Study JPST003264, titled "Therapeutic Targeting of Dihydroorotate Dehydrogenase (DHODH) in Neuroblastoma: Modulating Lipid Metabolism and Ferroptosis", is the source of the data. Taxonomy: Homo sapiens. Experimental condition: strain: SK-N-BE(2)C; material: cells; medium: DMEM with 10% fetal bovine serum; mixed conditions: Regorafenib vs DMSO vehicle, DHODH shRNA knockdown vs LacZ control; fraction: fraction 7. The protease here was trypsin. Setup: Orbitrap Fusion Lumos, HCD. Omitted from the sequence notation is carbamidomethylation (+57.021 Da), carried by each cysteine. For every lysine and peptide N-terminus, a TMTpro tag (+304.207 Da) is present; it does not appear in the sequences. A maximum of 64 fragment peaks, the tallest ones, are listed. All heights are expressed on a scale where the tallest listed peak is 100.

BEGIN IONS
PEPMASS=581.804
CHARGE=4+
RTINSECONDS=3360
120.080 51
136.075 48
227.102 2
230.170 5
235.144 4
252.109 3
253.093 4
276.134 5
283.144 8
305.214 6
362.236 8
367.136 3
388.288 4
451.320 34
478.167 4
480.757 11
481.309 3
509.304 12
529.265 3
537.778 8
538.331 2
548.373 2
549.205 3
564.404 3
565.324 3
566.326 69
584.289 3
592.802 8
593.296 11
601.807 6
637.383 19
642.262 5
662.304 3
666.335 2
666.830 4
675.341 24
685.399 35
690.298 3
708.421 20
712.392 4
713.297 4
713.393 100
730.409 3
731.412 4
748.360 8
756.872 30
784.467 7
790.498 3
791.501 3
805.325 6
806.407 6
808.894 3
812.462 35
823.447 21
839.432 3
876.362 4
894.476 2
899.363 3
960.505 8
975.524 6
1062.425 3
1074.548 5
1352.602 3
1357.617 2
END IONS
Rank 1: GFGFVYFQNHDAADK
P(correct): 99%
Modifications: only the fixed ones | Elemental formula: C96[13C]14H156N22[15N]4O29 | Share of listed intensity explained: 86% | Protein match: Heterogeneous nuclear ribonucleoprotein A0 (HNRNPA0, Q13151) | Organism: Homo sapiens | Neutral mass: 2323.187 Da | Order not fixed by the main ion series: A13-D14
Matched peaks:
- 713.39: b4
- 566.33: b3
- 120.08: imm(F)
- 136.08: imm(Y)
- 685.40: a4
- 812.46: b5
- 451.32: y1
- 756.87: y10 2+
- 675.34: y9 2+
- 823.45: y5
- 708.42: y4
- 637.38: y3
- 509.30: b2
- 593.30: y8-NH3 2+
- 480.76: y6 2+
- 960.51: y6
- 748.36: y10-NH3 2+
- 592.80: y8-H2O 2+
- 537.78: y7 2+
- 362.24: b1
- 784.47: a5
- 975.52: b6
- 806.41: y11 2+
- 305.21: intact tag
- 601.81: y8 2+
- 1074.55: y7
- 276.13: internal FQ
- 666.83: y9-NH3 2+
- 253.09: internal HD
- 481.31: a2
- 252.11: internal NH
- 367.14: internal NHD
- 529.27: y7-NH3 2+
- 808.89: b11 2+
- 538.33: a3
- 666.34: y9-H2O 2+